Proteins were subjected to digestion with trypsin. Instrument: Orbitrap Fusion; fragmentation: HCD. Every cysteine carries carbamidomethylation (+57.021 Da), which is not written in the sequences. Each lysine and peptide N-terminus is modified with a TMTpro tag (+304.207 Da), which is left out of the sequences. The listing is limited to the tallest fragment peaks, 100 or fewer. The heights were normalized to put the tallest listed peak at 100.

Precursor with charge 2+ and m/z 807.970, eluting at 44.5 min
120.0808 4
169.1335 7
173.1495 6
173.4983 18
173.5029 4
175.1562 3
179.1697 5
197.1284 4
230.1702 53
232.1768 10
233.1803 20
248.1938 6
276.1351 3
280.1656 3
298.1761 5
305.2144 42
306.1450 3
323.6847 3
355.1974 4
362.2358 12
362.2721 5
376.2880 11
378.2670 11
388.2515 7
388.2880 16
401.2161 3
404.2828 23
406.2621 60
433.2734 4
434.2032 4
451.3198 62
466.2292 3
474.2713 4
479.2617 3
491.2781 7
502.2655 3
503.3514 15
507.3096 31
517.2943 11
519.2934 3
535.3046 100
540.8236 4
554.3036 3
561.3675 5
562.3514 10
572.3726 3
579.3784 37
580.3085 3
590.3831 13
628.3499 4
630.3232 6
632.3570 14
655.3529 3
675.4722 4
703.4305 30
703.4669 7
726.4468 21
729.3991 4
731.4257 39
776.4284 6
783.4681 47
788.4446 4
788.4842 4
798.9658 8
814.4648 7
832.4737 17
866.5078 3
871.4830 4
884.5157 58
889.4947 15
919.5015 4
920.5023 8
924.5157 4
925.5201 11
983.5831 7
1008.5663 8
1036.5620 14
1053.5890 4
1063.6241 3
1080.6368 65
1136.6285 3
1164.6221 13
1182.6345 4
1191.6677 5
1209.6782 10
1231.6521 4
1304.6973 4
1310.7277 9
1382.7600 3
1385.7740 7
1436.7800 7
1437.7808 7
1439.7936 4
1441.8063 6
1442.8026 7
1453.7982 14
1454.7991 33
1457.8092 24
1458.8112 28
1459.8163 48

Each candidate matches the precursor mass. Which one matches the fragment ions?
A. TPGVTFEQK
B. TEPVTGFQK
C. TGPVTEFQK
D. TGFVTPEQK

The answer is B, TEPVTGFQK.

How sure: firm
Peak annotations: y1+ 451.3198, y2+ 579.3784, y3+ 726.4468, y4+ 783.4681, y5+ 884.5157, y6+ 983.5831, y7+ 1080.6368, y7++ 540.8236, y8+ 1209.6782, b1+ 406.2621, b2+ 535.3046, b3+ 632.3570, b4+ 731.4257, b5+ 832.4737, b6+ 889.4947, b7+ 1036.5620, b8+ 1164.6221, y2-H2O+ 561.3675, y2-NH3+ 562.3514, y5-H2O+ 866.5078, y8-H2O+ 1191.6677, b2-H2O+ 517.2943, b5-H2O+ 814.4648, b6-H2O+ 871.4830, a1+ 378.2670, a2+ 507.3096, a4+ 703.4305, a7+ 1008.5663, a8+ 1136.6285, p-H2O++ 798.9658, int(PV-CO) 169.1335, int(PV) 197.1284, int(FQ) 276.1351, int(PVT-H2O) 280.1656, int(PVT) 298.1761, int(TGF) 306.1450, int(PVTG) 355.1974, int(TGFQ) 434.2032, int(PVTGF) 502.2655, int(PVTGFQ) 630.3232, F immonium 120.0808, cleaved tag 305.2144